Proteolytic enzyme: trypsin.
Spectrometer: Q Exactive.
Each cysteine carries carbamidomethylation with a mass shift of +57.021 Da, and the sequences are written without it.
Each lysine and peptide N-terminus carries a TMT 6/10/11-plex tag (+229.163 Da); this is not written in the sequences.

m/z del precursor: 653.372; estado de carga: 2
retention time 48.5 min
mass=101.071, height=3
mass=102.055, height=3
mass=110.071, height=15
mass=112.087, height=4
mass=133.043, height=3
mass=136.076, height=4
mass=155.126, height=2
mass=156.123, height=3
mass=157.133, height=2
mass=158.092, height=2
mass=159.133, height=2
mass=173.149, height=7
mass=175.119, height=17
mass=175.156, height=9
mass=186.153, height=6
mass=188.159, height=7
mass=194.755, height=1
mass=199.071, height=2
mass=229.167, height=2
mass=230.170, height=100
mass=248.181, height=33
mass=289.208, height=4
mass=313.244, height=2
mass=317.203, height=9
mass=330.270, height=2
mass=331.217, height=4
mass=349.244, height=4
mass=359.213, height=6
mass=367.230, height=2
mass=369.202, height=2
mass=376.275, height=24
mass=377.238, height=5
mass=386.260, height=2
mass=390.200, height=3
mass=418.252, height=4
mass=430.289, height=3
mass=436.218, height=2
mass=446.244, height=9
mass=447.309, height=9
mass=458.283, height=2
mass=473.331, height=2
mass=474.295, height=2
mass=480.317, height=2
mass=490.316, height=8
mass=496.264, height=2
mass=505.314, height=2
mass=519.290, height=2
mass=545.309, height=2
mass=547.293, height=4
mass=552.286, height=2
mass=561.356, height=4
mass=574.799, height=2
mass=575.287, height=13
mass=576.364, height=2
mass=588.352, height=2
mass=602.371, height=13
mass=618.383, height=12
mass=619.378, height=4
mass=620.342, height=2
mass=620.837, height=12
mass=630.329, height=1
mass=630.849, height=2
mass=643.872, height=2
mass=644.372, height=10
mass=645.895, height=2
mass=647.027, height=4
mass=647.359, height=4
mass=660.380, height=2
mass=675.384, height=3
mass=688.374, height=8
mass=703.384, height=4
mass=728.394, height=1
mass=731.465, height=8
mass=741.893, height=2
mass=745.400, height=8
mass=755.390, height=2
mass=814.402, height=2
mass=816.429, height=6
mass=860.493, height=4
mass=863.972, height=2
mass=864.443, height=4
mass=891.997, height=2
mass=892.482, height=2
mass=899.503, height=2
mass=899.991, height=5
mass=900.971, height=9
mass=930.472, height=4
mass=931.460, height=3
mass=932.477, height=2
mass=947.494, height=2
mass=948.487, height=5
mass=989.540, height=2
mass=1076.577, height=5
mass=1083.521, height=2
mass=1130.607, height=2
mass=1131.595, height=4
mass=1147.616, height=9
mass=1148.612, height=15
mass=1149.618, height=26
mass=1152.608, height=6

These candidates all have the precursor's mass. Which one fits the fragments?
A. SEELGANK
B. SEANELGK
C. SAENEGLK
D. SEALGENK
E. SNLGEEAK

A. Number of matched b and y ions: 14 for A, 6 for B, 4 for C, 8 for D and 6 for E.

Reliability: 99%
Peak assignments: 102.055 imm(E), 230.170 tag ion, 289.208 a1, 317.203 b1, 376.275 y1, 418.252 a2, 446.244 b2, 490.316 y2, 547.293 a3, 561.356 y3, 575.287 b3, 618.383 y4, 644.372 prec-H2O^2, 660.380 a4, 688.374 b4, 731.465 y5, 745.400 b5, 816.429 b6, 860.493 y6, 930.472 b7, 989.540 y7